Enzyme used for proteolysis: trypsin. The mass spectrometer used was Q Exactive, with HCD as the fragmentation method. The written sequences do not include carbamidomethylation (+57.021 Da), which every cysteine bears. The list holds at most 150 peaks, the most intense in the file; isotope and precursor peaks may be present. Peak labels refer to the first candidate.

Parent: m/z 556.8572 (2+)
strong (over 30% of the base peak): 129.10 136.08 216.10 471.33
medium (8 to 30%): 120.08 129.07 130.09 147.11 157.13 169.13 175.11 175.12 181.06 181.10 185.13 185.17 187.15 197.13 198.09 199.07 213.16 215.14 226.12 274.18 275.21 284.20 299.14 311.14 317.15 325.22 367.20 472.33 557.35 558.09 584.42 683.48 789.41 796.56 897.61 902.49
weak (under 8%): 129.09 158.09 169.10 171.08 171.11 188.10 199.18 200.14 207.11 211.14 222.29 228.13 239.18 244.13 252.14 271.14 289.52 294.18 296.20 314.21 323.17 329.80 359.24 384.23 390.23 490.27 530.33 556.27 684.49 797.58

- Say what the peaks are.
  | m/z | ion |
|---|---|
| 147.11 | y1 +K |
| 275.21 | y2 +K |
| 471.33 | y4 +PV |
| 584.42 | y5 +I |
| 683.48 | y6 +V |
| 796.56 | y7 +I |
| 897.61 | y8 +T |
| 216.10 | b2 +TN |
| 317.15 | b3 +T |
| 129.10 | y1-H2O |
| 130.09 | y1-NH3 |
| 284.20 | y5-NH3++ |
| 198.09 | b2-H2O |
| 199.07 | b2-NH3 |
| 299.14 | b3-H2O |
| 188.10 | a2 |
| 296.20 | internal TIV-H2O |
| 314.21 | internal TIV |
| 325.22 | internal PVK |
| 472.33 | y4 13C |
| 684.49 | y6 13C |

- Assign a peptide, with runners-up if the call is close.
  * TNTIVIPVKK (confidence 99%)